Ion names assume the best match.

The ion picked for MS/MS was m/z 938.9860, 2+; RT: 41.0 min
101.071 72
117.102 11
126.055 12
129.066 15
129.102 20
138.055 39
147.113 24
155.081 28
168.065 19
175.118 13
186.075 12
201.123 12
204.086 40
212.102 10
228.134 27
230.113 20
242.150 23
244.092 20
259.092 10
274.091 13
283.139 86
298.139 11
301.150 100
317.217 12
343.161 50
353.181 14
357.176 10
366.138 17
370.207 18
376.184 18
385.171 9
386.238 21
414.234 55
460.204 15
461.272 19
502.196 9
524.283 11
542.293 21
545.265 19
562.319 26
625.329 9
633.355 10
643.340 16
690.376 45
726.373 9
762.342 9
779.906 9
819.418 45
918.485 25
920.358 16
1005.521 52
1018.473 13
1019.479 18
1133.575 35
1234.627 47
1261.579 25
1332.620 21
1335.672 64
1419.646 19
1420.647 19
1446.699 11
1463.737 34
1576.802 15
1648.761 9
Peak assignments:
147.113: y1 +K
317.217: y3 +AV
461.272: y5 +GS
562.319: y6 +T
633.355: y7 +A
690.376: y8 +G
819.418: y9 +E
918.485: y10 +V
1005.521: y11 +S
1133.575: y12 +Q
1234.627: y13 +T
1335.672: y14 +T
1463.737: y15 +Q
1576.802: y16 +L
301.150: b3 +ATQ
414.234: b4 +L
542.293: b5 +Q
643.340: b6 +T
129.102: y1-18
386.238: y4-18
1446.699: y15-17
779.906: y16-18^2
155.081: b2-18
283.139: b3-18
524.283: b5-18
625.329: b6-18
726.373: b7-18
129.066: int. GA
212.102: int. TQ-18
230.113: int. TQ
242.150: int. QL
357.176: int. VEGA
370.207: int. QLQ
101.071: imm(Q)
Suggested sequence: ATQLQTTQSVEGATGSAVK
Confidence: very high
Alternative assignments: none close
Mods: none
Bonds covered: 14 of 18
Protein match: Ubiquitin-associated protein 2-like (UBAP2L, Q14157)
Observed mass: 1875.957 Da
Residues the ladder does not order: A1-Q3, G15-S16, A17-V18

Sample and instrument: The sample was obtained from Homo sapiens. The sample: method: strong cation exchange fractionation; extract: strong cation exchange peptide fraction; fraction: SCX fraction 2. MS2 fragmentation method: HCD.